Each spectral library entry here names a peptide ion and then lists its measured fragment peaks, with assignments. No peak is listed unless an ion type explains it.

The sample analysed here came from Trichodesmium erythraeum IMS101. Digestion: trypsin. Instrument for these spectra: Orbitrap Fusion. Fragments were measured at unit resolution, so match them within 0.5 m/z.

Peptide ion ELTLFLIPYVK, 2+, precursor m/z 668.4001
215.10 49 a2
225.06 13 b2-H2O
243.11 12 b2
246.17 16 y2
326.13 26 b3-H2O
344.15 17 b3
439.24 18 b4-H2O
506.25 100 y4
586.25 11 b5-H2O
619.36 22 y5
620.34 11 y5 13C
732.45 19 y6
879.44 23 y7
880.52 15 y7 13C
Probability correct: 0.99